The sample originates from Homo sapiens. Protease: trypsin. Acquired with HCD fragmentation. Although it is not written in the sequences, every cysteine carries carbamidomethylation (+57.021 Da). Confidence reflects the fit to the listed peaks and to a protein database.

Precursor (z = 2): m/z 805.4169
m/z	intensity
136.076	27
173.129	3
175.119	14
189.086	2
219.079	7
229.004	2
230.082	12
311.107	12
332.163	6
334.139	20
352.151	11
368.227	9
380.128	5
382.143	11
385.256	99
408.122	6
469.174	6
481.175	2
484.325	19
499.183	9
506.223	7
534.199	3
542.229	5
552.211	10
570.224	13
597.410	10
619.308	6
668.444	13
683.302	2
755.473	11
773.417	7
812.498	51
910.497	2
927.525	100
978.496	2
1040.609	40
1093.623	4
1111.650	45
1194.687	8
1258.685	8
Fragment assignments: imm. Y = 136.076 | y1 = 175.119 | b2 = 189.086 | int. M(ox)A = 219.079 | int. YM(ox) = 311.107 | int. M(ox)AI = 332.163 | b3-H2O = 334.139 | b3 = 352.151 | y3-NH3 = 368.227 | int. YM(ox)A = 382.143 | y3 = 385.256 | int. SYM(ox)A = 469.174 | b4-H2O = 481.175 | y4 = 484.325 | b4 = 499.183 | b5-CH4SO = 506.223 | a5 = 542.229 | b5-H2O = 552.211 | b5 = 570.224 | y5 = 597.410 | b6-CH4SO = 619.308 | y6 = 668.444 | b6 = 683.302 | y7 = 755.473 | parent-CH4SO(2+) = 773.417 | y8 = 812.498 | y9-NH3 = 910.497 | y9 = 927.525 | y10 = 1040.609 | y11-H2O = 1093.623 | y11 = 1111.650 | y12-CH4SO = 1194.687 | y12 = 1258.685
Interpretation: TSYM(ox)AIDGSALVPLR
Reliability: 99%
Alternative assignments: none
Calculated monoisotopic mass: 1608.8181 Da; Precursor mass error: +0.7 ppm; Bond coverage: 12 of 14; Residues whose order the peaks leave open: T1-S2, P13-L14